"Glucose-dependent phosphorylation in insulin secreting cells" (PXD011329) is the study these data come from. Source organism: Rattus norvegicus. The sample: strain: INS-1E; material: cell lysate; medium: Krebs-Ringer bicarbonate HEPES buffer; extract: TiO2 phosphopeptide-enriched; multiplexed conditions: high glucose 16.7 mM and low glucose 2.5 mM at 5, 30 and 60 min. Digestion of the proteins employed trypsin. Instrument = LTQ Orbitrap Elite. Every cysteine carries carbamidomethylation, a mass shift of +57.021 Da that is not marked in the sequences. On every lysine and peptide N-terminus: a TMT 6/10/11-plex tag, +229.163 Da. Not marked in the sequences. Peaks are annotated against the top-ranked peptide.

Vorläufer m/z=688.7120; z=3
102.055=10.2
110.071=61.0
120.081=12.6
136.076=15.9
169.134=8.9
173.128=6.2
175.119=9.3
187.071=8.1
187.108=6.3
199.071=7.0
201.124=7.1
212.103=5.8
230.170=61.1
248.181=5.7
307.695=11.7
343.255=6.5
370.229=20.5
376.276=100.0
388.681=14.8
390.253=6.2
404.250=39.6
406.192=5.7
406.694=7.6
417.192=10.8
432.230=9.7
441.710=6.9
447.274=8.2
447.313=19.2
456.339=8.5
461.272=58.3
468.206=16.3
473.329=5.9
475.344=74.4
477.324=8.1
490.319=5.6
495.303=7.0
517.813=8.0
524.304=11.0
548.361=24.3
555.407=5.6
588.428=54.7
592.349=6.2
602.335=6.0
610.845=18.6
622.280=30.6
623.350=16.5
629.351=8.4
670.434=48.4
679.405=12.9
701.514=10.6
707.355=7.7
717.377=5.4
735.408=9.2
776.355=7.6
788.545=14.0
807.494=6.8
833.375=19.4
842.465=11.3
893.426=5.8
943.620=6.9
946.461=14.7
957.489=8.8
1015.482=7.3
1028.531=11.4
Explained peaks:
ion	m/z
E immonium	102.055
int. GPG	212.103
tag ion	230.170
b2-H3PO4	370.229
y1	376.276
b2	468.206
y2	475.344
b4-H3PO4	524.304
y3	588.428
b4	622.280
y4	701.514
b6	776.355
y5	788.545
b7	833.375
b8	946.461
b9-H2O	1015.482
Peptide: AS(ph)PGPGGLSGGESLLVK
Confidence: near certain
Modifications: phosphorylation on S2
Molecular formula: C82[13C]8H153N20[15N]2O30P
Intensity explained: 43%
Residues the ladder does not order: A1-S2, P3-G4, P5-G6, S9-E12